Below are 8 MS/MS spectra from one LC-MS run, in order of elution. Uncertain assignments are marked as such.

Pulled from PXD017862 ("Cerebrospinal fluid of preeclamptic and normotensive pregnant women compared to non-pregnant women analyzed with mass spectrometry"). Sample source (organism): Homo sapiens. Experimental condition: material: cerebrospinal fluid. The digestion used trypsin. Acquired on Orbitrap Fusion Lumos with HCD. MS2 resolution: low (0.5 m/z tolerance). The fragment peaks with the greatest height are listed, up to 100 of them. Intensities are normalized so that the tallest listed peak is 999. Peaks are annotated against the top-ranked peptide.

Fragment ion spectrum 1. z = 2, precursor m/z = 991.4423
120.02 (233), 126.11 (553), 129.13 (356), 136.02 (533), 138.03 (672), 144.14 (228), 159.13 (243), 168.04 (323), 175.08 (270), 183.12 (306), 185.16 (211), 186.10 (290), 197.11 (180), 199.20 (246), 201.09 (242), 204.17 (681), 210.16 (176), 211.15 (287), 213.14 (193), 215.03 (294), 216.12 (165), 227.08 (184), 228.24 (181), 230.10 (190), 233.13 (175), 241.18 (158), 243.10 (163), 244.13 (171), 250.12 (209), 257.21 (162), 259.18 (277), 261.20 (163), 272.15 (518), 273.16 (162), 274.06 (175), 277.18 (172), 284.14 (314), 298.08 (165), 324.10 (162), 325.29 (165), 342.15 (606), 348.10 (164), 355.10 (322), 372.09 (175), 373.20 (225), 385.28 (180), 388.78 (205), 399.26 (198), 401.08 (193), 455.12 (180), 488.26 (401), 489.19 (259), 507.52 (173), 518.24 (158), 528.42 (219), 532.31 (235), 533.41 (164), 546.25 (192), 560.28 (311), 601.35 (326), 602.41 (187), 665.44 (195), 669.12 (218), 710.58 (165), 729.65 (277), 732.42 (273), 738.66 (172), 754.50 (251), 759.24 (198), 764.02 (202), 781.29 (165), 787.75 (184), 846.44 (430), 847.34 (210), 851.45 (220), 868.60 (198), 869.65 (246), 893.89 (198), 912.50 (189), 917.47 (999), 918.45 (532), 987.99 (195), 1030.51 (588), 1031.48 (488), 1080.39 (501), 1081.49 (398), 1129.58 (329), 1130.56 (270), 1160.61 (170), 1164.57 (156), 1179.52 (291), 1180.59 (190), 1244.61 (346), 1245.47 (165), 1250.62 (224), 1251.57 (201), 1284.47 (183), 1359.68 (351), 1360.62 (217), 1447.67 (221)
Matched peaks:
917.47	y8
1030.51	y9
136.02	immonium Y
918.45	y8 isotope
272.15	y2
1031.48	y9 isotope
846.44	y7
488.26	y4
1359.68	y12
1244.61	y11
1129.58	y10
601.35	y5
355.10	b3-H2O
259.18	b2
732.42	y6
175.08	y1
1130.56	y10 isotope
373.20	b3
1250.62	b11
1360.62	y12 isotope
847.34	y7 isotope
1251.57	b11 isotope
401.08	y3
1245.47	y11 isotope
518.24	b4-H2O
241.18	b2-H2O
Best candidate: EQ(+0.98)NYSDDVLANMISEPR
Probability correct: 0.85
Alternative assignments: EQN(+0.98)YSDDVLANMISEPR, probability 0.10
The fragments leave the site open.
Chemical formula: C82H128N22O33S | Explained intensity: 34% | From protein: Amyloid-beta precursor protein (APP, P05067) | Location: 569-585 | Taxon: Homo sapiens | Order not shown by the fragments: E1-Q2, Y4-S5

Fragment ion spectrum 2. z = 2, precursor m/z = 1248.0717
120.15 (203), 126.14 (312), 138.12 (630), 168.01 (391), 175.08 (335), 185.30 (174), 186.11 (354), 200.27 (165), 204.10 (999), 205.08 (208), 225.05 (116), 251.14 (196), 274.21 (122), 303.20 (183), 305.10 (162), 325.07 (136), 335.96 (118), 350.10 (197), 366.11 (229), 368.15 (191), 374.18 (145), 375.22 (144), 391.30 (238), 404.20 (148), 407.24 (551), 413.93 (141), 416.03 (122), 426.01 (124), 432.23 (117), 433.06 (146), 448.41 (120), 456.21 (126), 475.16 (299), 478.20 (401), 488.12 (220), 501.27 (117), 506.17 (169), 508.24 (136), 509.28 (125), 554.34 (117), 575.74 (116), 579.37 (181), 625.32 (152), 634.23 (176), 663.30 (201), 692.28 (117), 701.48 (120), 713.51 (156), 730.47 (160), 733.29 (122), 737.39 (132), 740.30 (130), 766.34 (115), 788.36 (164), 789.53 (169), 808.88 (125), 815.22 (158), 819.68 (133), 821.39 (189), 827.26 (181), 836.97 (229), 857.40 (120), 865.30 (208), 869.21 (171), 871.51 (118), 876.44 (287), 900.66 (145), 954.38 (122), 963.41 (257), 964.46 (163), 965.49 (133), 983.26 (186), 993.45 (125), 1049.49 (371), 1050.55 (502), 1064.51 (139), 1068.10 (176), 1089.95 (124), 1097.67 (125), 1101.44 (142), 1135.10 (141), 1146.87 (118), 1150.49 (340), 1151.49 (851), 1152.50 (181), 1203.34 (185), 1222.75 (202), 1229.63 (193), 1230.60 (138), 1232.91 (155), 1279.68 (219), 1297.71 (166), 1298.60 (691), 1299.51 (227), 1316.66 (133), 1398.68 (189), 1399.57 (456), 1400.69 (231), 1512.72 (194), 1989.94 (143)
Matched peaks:
1151.49	y11
1298.60	y12
407.24	b4
1050.55	y10
1399.57	y13
478.20	a5
175.08	y1
475.16	y4
876.44	y8
963.41	y9
1400.69	y13 isotope
1299.51	y12 isotope
488.12	b5-H2O
120.15	immonium F
350.10	b3
251.14	a2
1512.72	y14
983.26	b10
303.20	y2
1152.50	y11 isotope
827.26	a8
506.17	b5
964.46	y9 isotope
625.32	a6
374.18	y3
1989.94	y19
740.30	b7
Best candidate: DYAGVFSDAGLTFTSSSGQQ(+0.98)TAQR
Probability correct: 0.55
Alternative assignments: DYAGVFSDAGLTFTSSSGQ(+0.98)QTAQR, probability 0.40
The fragments leave the site open.
From protein: Complement C3 (C3, P01024) | Location: 634-657 | Taxon: Homo sapiens

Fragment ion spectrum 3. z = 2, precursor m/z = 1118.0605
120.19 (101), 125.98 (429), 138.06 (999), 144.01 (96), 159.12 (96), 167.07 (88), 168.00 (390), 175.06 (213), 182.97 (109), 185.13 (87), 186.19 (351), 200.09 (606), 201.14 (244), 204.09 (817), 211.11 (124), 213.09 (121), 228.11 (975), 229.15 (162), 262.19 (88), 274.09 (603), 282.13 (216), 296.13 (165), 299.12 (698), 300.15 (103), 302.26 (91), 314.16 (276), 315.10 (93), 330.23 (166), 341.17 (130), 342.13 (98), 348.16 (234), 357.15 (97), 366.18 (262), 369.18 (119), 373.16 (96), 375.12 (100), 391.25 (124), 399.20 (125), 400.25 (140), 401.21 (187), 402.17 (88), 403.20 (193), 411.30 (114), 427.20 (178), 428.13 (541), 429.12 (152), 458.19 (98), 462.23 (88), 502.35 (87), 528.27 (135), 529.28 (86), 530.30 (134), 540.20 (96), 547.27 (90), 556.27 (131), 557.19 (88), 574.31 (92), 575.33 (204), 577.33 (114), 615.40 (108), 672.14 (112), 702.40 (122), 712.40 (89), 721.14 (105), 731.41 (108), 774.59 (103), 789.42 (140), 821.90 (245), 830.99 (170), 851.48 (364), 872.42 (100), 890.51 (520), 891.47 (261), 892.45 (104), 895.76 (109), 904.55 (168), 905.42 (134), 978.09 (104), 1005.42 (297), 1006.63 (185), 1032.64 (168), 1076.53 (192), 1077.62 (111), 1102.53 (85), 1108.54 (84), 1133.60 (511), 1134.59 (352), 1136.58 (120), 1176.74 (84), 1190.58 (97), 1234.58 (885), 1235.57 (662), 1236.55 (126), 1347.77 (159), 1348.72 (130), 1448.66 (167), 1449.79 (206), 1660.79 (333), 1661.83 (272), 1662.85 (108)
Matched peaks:
228.11	b2
1234.58	y12
299.12	b3
1235.57	y12 isotope
200.09	a2
274.09	y2
428.13	b4
890.51	y8
1133.60	y11
1134.59	y11 isotope
1660.79	y16
1005.42	y9
1661.83	y16 isotope
891.47	y8 isotope
282.13	b3-NH3
175.06	y1
575.33	b5
403.20	y3
1076.53	y10
830.99	y16++
904.55	y17++
1448.66	y14
1347.77	y13
429.12	b4 isotope
789.42	y7
400.25	a4
1348.72	y13 isotope
211.11	b2-NH3
702.40	y6
672.14	b6
1077.62	y10 isotope
615.40	y5
872.42	y8-H2O
547.27	a5
502.35	y4
1102.53	b10
Best candidate: NLAQ(+0.98)FPDTITGADTSSLVEVR
Probability correct: 0.95
Chemical formula: C96H155N25O36 | Explained intensity: 50% | From protein: Ephrin type-A receptor 4 (EPHA4, P54764) | Location: 210-230 | Taxon: Homo sapiens | Order not shown by the fragments: N1-L2

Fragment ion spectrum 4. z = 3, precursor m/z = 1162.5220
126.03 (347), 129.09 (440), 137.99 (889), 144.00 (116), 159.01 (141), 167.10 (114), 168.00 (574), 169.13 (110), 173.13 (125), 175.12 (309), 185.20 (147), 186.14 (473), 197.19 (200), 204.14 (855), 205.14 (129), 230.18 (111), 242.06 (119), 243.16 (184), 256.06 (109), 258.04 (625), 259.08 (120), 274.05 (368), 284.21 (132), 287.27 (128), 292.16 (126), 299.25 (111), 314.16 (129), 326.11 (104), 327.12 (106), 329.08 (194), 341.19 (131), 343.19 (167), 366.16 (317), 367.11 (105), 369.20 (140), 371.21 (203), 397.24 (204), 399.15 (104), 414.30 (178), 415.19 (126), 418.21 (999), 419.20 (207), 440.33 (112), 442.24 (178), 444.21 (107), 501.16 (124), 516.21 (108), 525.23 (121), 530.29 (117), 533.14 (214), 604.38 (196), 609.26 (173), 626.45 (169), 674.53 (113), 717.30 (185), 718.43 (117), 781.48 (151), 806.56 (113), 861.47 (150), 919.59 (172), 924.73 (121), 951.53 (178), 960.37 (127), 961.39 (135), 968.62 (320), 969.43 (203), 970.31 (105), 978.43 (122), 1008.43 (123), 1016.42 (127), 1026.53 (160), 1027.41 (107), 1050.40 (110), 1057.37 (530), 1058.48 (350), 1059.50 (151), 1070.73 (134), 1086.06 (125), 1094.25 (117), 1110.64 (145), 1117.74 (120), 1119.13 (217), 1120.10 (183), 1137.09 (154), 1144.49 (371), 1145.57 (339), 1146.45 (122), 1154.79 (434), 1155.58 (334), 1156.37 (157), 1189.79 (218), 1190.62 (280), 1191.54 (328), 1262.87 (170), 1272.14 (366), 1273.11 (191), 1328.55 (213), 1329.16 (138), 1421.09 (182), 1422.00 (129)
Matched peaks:
274.05	b2
175.12	y1
371.21	b3
1262.87	y21++
343.19	a3
1026.53	b17++
781.48	y13++
960.37	b8
1016.42	y17++
256.06	b2-H2O
Best candidate: C(+57.02)IPDDDEDSYEIFEPPESTVMATRKMHDR with an M+2 precursor
Probability correct: 0.45
Alternative assignments: other, probability 0.55

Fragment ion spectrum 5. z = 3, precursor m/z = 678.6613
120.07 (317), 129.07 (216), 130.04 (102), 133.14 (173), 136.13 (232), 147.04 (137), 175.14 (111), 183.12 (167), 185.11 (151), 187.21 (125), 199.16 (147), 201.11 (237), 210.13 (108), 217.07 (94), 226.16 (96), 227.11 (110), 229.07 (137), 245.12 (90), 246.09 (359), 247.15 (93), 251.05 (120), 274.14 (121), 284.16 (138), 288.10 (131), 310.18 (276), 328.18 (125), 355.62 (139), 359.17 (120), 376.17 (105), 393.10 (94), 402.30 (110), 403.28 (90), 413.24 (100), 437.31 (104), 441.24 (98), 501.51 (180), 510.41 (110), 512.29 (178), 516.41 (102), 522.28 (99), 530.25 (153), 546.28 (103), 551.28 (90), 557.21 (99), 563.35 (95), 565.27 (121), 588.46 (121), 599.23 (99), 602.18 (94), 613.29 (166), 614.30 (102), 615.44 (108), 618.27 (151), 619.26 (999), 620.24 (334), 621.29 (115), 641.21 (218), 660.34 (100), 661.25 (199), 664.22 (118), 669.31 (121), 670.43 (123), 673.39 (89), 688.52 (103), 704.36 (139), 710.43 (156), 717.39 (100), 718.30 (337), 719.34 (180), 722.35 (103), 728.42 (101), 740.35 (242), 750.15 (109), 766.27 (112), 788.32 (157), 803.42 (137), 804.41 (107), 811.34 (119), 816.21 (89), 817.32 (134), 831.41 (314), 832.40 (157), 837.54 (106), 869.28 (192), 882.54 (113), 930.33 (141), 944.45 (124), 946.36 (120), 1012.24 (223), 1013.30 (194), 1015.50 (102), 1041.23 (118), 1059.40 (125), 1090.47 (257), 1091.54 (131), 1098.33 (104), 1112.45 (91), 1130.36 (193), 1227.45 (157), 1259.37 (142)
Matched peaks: no ion series assigned
Best candidate: unknown

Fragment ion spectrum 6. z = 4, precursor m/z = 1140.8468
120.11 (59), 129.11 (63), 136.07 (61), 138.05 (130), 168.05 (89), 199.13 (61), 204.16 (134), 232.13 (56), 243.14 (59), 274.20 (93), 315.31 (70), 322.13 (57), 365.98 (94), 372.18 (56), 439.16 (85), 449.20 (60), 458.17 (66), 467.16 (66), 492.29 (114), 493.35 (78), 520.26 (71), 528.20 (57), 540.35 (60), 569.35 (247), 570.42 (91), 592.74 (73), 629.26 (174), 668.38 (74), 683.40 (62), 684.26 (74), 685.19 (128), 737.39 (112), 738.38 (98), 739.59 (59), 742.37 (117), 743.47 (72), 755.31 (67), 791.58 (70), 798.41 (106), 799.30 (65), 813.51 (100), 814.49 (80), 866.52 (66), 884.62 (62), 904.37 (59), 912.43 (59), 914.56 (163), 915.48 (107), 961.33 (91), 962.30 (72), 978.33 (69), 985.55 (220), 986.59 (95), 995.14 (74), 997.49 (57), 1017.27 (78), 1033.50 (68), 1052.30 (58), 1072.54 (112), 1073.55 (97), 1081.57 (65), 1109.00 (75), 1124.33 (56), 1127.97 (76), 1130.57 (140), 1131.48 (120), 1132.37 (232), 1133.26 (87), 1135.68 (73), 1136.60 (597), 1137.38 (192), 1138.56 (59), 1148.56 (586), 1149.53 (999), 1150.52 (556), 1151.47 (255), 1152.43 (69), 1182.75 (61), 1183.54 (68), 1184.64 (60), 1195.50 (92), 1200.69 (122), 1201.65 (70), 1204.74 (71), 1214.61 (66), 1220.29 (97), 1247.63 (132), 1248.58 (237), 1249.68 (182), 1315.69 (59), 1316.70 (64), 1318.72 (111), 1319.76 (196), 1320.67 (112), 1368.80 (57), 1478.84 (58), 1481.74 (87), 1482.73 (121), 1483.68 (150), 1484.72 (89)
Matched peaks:
985.55	y9
629.26	y5
914.56	y8
1200.69	y11
1482.73	b13
742.37	y6
492.29	y4
1072.54	y10
915.48	y8 isotope
813.51	y7
1073.55	y10 isotope
1220.29	y32+++
986.59	y9 isotope
439.16	b4-H2O
743.47	y6 isotope
1201.65	y11 isotope
315.31	y5++
791.58	b14++
755.31	b7-H2O
136.07	immonium Y
199.13	a2
120.11	immonium F
1315.69	y12
912.43	b16++
1478.84	y13
1368.80	y24++
997.49	b9-NH3
232.13	y2
Best candidate: EPTESTQQLNKPEVLEVTLNRPFLFAVYDQSATALHFLGR with an M+1 precursor
Probability correct: 0.80
Alternative assignments: other, probability 0.20

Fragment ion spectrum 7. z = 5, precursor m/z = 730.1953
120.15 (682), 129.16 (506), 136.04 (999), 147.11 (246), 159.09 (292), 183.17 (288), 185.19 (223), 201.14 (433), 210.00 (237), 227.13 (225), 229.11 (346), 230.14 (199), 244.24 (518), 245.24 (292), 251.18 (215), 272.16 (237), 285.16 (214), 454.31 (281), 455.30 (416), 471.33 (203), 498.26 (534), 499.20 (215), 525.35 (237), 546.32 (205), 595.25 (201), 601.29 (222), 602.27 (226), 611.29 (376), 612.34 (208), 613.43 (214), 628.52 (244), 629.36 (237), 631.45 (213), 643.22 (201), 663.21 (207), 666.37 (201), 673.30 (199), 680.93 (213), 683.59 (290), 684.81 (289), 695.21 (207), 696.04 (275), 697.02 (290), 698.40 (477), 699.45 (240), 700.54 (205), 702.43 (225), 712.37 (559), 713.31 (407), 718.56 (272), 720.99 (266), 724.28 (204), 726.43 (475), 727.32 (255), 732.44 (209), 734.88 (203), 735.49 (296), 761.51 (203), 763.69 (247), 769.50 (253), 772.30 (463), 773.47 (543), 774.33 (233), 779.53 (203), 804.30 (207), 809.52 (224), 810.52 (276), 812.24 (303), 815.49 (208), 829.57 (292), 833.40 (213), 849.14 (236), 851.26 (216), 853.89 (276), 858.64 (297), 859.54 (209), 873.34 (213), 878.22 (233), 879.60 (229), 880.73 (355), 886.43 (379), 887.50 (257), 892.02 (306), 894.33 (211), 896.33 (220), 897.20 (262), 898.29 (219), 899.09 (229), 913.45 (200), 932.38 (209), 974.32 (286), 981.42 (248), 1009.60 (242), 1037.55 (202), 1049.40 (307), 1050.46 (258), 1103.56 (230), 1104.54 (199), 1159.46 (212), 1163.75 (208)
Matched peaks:
136.04	immonium Y
120.15	immonium F
244.24	y2
129.16	y1-H2O
698.40	y6
726.43	precursor-H2O^5
201.14	a2
880.73	y22+++
229.11	b2
454.31	y4
147.11	y1
699.45	y6 isotope
1103.56	y9
601.29	y5
894.33	b8
695.21	b6
1037.55	y17++
Best candidate: IDYGVFAKLPNLLQLHLEHNNLEEFPFPLPK with an M+1 precursor
Probability correct: 0.90
Chemical formula: C174H261N41O45 | Explained intensity: 24% | From protein: Osteomodulin (OMD, Q99983) | Location: 132-162 | Taxon: Homo sapiens | Order not shown by the fragments: I1-D2, Y3-F6, A7-K8, P10-Q14, L15-L22, E23-F25, P28-L29

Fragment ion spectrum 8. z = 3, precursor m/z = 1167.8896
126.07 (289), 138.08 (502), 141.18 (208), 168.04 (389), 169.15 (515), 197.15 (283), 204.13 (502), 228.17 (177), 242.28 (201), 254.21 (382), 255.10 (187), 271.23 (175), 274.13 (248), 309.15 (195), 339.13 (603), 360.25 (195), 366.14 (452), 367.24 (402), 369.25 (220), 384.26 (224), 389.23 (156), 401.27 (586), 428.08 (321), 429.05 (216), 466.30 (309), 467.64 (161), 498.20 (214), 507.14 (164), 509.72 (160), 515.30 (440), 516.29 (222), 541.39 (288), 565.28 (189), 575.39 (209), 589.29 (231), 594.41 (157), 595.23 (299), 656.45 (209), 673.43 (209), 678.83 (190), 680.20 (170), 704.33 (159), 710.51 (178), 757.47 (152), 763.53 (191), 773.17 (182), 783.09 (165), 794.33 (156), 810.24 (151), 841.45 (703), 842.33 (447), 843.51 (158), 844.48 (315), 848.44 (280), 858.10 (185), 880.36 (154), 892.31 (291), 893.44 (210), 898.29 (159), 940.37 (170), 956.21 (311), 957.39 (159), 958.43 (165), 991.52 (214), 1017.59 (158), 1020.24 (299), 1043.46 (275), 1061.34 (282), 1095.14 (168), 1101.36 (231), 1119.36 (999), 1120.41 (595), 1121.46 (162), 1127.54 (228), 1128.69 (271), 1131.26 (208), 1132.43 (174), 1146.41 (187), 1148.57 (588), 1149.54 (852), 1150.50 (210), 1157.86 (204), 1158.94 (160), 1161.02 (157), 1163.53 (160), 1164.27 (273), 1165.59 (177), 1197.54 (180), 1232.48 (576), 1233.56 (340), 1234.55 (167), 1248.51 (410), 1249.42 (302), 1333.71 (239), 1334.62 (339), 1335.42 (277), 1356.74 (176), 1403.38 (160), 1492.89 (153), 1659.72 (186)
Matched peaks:
1149.54	b10
401.27	y3
1248.51	b11
1233.56	y9
1334.62	y10
1249.42	b11 isotope
892.31	b8
848.44	b16-H2O++
1335.42	y10 isotope
1127.54	y20++
516.29	y4
498.20	y4-H2O
893.44	b8 isotope
1150.50	b10 isotope
565.28	a5
940.37	y7-NH3
1234.55	y9 isotope
1403.38	b26-H2O++
957.39	y7
704.33	b6-H2O
389.23	b3
Best candidate: EC(+57.02)VGFEAVQEVPVGLVQPASATLYDYYN(+0.98)PER
Probability correct: 0.40
Alternative assignments: EC(+57.02)VGFEAVQEVPVGLVQ(+0.98)PASATLYDYYNPER, probability 0.35; other, probability 0.25
The fragments leave the site open.